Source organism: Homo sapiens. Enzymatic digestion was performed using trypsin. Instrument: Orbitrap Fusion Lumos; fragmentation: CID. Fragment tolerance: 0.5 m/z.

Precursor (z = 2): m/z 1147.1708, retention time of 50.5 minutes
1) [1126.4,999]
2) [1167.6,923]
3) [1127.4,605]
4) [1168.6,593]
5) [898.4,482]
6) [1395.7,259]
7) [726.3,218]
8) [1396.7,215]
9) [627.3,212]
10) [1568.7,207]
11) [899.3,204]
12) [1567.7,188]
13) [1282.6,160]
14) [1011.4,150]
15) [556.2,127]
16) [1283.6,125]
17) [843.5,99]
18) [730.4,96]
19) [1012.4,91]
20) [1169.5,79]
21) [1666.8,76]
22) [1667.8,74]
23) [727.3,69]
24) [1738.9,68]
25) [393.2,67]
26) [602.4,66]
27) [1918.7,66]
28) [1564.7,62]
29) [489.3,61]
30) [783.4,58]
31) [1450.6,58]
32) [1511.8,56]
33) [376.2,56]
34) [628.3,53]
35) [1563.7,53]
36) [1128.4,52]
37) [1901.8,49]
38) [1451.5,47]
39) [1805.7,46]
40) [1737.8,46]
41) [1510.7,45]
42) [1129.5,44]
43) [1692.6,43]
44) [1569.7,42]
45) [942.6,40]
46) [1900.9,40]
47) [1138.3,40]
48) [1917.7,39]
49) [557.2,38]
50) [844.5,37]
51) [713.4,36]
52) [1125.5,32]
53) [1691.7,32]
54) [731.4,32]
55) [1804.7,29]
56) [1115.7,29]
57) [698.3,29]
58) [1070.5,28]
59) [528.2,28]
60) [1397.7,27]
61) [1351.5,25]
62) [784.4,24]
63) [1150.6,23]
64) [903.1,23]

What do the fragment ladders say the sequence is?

The 2+ precursor at m/z 1147.1708 corresponds to a neutral mass of 2292.327 Da.

Starting from water plus a proton (19.018), the y series reads from the C-terminus:
y1 376.2: +357.2 = K(+229.16)
y2 489.3: +113.1 = L/I
y3 602.4: +113.1 = L/I
y4 730.4: +128.0 = Q
y5 843.5: +113.1 = L/I
y6 942.6: +99.1 = V
y7 1070.5: +127.9 = Q
y8 1167.6: +97.1 = P
y9 1282.6: +115.0 = D
y10 1395.7: +113.1 = L/I
y11 1510.7: +115.0 = D
y12 1567.7: +57.0 = G
y13 1666.8: +99.1 = V
y14 1737.8: +71.0 = A
Subtract the last y ion from the whole peptide (MH+): 555.5 = perhaps Y + Y, after taking off the terminal +229.16

With a proton (1.007) as the starting point, the b ladder from the N-terminus reads:
b1 393.2: +392.2 = Y with the terminal +229.16
b2 556.2: +163.0 = Y
b3 627.3: +71.1 = A
b4 726.3: +99.0 = V
b5 783.4: +57.1 = G
b6 898.4: +115.0 = D
b7 1011.4: +113.0 = L/I
b8 1126.4: +115.0 = D
b10 1351.5: +225.1 = a mass that would fit P + Q
b11 1450.6: +99.1 = V
b12 1563.7: +113.1 = L/I
b13 1691.7: +128.0 = Q
MH+ less water exceeds the last b ion by 583.6, corresponding to a stretch that the mass alone does not identify

Peptide: (tmt)-YYAVGDIDPQVIQLLK(tmt) | calculated mass: 2292.314 Da. These steps cannot tell L from I.

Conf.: confident
Marked peaks: y1 at 376.2; b1 at 393.2; y2 at 489.3; a2 at 528.2; b2 at 556.2; b2 13C at 557.2; y3 at 602.4; b3 at 627.3; b3 13C at 628.3; y4-NH3 at 713.4; b4 at 726.3; b4 13C at 727.3; y4 at 730.4; y4 13C at 731.4; b5 at 783.4; y5 at 843.5; y5 13C at 844.5; b6 at 898.4; b6 13C at 899.3; y6 at 942.6; b7 at 1011.4; b7 13C at 1012.4; y7 at 1070.5; b8 at 1126.4; b8 13C at 1127.4; y8-NH3 at 1150.6; y8 at 1167.6; y8 13C at 1168.6; y9 at 1282.6; y9 13C at 1283.6; b10 at 1351.5; y10 at 1395.7; y10 13C at 1396.7; b11 at 1450.6; b11 13C at 1451.5; y11 at 1510.7; b12 at 1563.7; b12 13C at 1564.7; y12 at 1567.7; y12 13C at 1568.7; y13 at 1666.8; y13 13C at 1667.8; b13 at 1691.7; y14 at 1737.8